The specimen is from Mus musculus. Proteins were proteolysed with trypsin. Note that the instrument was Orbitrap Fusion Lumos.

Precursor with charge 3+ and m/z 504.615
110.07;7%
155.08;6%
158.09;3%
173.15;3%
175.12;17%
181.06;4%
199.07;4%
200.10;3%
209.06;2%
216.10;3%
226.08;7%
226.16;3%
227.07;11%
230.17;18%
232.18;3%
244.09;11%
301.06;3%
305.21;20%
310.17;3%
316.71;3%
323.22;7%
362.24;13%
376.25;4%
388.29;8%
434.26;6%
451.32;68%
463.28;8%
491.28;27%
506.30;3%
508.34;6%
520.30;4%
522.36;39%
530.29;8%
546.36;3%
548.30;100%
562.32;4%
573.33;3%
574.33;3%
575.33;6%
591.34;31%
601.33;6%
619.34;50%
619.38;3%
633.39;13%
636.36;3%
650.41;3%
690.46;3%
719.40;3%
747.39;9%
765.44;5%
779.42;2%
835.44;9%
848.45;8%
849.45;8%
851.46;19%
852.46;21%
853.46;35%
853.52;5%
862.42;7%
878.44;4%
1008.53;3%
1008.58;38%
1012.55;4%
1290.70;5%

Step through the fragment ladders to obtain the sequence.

Charge 3+ and m/z 504.615 put the neutral mass of the precursor at 1510.823 Da.

y series, C-terminal end first, starting from the mass of water plus a proton (19.018):
y1 451.32: +432.30 = K(+304.21)
y2 522.36: +71.04 = A
y3 650.41: +128.05 = Q
y4 765.44: +115.03 = maybe D
End of the y ladder to MH+: 746.39 = a gap of unknown composition

Starting from a proton (1.007), the b series reads from the N-terminus:
b1 362.24: +361.23 = G with the terminal +304.21
b2 491.28: +129.04 = E
b3 548.30: +57.02 = G
b4 619.34: +71.04 = A
b5 747.39: +128.05 = Q
b6 862.42: +115.03 = maybe D
Between the last b ion and the whole peptide (MH+ - H2O): 631.40 = a gap of unknown composition

Reading, N- to C-terminus: (tmtpro)-GEGAQ<gap 115.03>QAK(tmtpro) (unresolved stretches are given as masses).

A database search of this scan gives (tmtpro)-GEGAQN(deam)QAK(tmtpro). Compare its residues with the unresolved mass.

115.03: N(deam), 115.027 by calculation
Whole peptide: calculated 1510.824 Da, measured 1510.823.

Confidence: high, 99%
Peak annotations: 451.32 -> y_1 | 226.16 -> y_1^2+ | 522.36 -> y_2 | 650.41 -> y_3 | 765.44 -> y_4 | 362.24 -> b_1 | 491.28 -> b_2 | 548.30 -> b_3 | 619.34 -> b_4 | 747.39 -> b_5 | 862.42 -> b_6 | 633.39 -> y_3-17 | 530.29 -> b_3-18 | 601.33 -> b_4-18 | 463.28 -> a_2 | 520.30 -> a_3 | 591.34 -> a_4 | 719.40 -> a_5 | 200.10 -> internal AQ | 216.10 -> internal QN(deam)-28 | 244.09 -> internal QN(deam) | 305.21 -> cleaved tag